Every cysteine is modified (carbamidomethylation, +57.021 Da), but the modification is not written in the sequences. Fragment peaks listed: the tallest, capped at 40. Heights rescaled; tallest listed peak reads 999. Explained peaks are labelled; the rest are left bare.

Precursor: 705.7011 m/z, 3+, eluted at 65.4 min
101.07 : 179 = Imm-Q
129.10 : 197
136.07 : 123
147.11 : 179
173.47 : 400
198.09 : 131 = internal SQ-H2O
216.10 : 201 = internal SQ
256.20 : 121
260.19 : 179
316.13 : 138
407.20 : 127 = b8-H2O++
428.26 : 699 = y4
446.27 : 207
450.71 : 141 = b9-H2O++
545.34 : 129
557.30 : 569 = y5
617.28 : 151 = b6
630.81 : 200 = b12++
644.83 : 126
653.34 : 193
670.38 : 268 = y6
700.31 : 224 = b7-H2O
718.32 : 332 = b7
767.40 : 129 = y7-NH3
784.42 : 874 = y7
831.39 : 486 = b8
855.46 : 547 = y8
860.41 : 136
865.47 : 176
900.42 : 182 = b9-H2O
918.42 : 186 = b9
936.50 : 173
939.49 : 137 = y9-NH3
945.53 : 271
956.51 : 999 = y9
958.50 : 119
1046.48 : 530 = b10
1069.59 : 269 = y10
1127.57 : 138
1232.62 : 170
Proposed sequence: KACADATLSQITANIEPVGR (near certain)
Molecular formula: C88H151N27O31S
Precursor error: +1.2 ppm
Explained intensity: 70%
Backbone bonds with an ion: 11 of 19
Protein: Guanine nucleotide-binding protein G(I)/G(S)/G(T) subunit beta-1 (H4Q32_006715, A0ABQ8MFW6)
Residues: 23-42
Taxon: Labeo rohita

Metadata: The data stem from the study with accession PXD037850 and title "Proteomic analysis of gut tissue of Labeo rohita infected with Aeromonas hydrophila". The origin of the sample is Labeo rohita. The sample: material: intestine tissue; treatment: vehicle (PBS injection); time: 48 hours post infection. The digesting enzyme was trypsin. Acquisition details: instrument Orbitrap Fusion, fragmentation HCD.